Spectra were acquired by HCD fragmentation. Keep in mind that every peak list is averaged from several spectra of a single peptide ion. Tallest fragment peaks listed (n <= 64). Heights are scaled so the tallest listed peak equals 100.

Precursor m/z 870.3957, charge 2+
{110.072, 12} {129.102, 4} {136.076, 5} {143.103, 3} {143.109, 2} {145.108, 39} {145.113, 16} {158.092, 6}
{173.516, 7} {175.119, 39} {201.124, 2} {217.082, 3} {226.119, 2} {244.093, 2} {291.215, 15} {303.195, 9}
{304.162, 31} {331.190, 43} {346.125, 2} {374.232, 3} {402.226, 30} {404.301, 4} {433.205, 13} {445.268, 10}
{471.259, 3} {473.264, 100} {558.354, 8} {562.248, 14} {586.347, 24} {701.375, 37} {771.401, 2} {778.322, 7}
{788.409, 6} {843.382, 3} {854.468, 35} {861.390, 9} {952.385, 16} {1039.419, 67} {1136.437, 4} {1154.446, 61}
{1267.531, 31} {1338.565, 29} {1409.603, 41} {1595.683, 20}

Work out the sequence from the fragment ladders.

For the precursor at m/z 870.3957 in charge state 2+, the neutral mass is 1738.777 Da.

Beginning at water plus a proton (19.018), read the y ions from the C-terminus:
y1 175.119: +156.101 = R
y2 304.162: +129.043 = E
y3 433.205: +129.043 = E
y4 562.248: +129.043 = E
y6 778.322: +216.074 = a gap, perhaps C + L/I, or D + T, or E + S
y8 952.385: +174.063 = a gap, perhaps A + C, or S + S
y9 1039.419: +87.034 = S
y10 1154.446: +115.027 = D
y11 1267.531: +113.085 = L/I
y12 1338.565: +71.034 = A
y13 1409.603: +71.038 = A
How far from the last y ion to MH+? 330.18 = W with the terminal +144.10

Reading the b ions from the N-terminus, with a proton (1.007) as the start:
b1 331.190: +330.183 = W with the terminal +144.10
b2 402.226: +71.036 = A
b3 473.264: +71.038 = A
b4 586.347: +113.083 = L/I
b5 701.375: +115.028 = D
b6 788.409: +87.034 = S

Result: [iTRAQ4plex]-WAALDS{174.063}{216.074}EEER, incomplete where a mass is shown. I and L are not distinguished.

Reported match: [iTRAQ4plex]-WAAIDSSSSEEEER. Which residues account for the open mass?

174.063 = SS (calculated 174.064)
216.074 = SE (calculated 216.075)
Whole peptide: calculated 1738.777 Da, measured 1738.777.

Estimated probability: 0.99
Fragment matches:
ion	m/z
whole tag	145.11
y1-17	158.09
y1	175.12
SE internal	217.08
a1	303.20
y2	304.16
b1	331.19
SEE internal	346.13
a2	374.23
b2	402.23
y3	433.21
a3	445.27
b3	473.26
a4	558.35
y4	562.25
b4	586.35
b5	701.38
y6	778.32
b6	788.41
p-18(2+)	861.39
y8	952.39
y9	1039.42
y10-18	1136.44
y10	1154.45
y11	1267.53
y12	1338.57
y13	1409.60